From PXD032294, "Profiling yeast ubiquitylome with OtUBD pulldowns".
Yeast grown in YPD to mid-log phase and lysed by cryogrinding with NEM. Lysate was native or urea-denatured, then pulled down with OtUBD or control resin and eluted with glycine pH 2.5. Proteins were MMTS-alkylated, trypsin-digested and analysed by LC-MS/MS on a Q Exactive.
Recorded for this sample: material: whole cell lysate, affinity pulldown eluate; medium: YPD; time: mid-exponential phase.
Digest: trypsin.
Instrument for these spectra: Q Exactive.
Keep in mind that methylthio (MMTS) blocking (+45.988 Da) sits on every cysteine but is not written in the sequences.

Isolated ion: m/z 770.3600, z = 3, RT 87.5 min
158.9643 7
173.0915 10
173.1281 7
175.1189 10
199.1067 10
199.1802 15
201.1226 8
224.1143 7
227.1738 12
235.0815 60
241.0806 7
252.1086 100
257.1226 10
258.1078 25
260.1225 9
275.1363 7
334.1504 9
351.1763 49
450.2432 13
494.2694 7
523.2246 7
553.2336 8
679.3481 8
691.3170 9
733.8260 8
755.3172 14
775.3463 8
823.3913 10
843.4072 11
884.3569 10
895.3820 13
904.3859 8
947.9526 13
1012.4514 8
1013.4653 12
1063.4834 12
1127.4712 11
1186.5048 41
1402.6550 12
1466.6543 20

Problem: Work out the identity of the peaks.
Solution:
y1 175.1189
y5 523.2246
y7 755.3172
y8 884.3569
y9 1012.4514
y10 1127.4712
y13 1466.6543
y13++ 733.8260
b2 252.1086
b3 351.1763
b4 450.2432
b7 843.4072
y7-CH4SO 691.3170
y10-CH4SO 1063.4834
y13-CH4SO 1402.6550
b2-NH3 235.0815
b3-NH3 334.1504
b6-NH3 679.3481
a2 224.1143

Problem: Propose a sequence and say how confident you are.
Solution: NHVVVFM[+15.9949]PEIDKETMGGSM[+15.9949]R (prob. 0.90) or NHVVVFM[+15.9949]PEIDKETM[+15.9949]GGSMR (prob. 0.10)
Positional isomers that this scan does not fully resolve.

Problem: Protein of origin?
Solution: CTP synthase 1 (URA7, P28274), residues 437 to 456.

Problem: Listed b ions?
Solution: b2, b3, b4 and b7.

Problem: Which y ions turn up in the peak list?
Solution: y1, y5, y7, y8, y9, y10 and y13.